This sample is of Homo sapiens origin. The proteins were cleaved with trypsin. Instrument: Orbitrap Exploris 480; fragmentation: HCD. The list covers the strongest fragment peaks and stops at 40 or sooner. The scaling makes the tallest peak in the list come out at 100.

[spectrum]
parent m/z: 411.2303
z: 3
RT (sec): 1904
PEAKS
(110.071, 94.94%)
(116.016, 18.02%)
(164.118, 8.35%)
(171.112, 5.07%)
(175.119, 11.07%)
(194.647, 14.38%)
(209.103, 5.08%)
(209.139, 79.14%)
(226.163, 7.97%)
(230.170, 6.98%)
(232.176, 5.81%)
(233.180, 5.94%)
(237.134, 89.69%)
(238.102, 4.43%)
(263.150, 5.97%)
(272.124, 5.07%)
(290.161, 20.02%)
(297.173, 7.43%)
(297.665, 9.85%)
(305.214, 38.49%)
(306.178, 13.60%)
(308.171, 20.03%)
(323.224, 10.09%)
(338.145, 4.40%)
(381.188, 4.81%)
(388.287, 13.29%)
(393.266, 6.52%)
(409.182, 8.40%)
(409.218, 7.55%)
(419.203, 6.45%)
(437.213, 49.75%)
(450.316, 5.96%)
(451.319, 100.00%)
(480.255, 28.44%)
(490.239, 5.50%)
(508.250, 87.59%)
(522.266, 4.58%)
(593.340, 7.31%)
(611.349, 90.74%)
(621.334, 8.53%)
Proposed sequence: HVAEAIC[Carbamidomethyl]K[TMTpro]
How sure: very strong
Calculated mass: 1230.6715 Da | Precursor error: -2.0 ppm | Explained intensity: 84% | Cleavages seen: 6 of 7 | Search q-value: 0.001 | Organism: Homo sapiens
Ions assigned: 451.319 is y1 | 226.163 is y1^2 | 611.349 is y2 | 306.178 is y2^2 | 237.134 is b2 | 308.171 is b3 | 437.213 is b4 | 508.250 is b5 | 621.334 is b6 | 593.340 is y2-H2O | 297.665 is y2-NH3^2 | 290.161 is b3-H2O | 419.203 is b4-H2O | 490.239 is b5-H2O | 209.139 is a2 | 409.218 is a4 | 480.255 is a5 | 171.112 is int(VA) | 272.124 is int(AEA) | 110.071 is immonium H | 305.214 is cleaved tag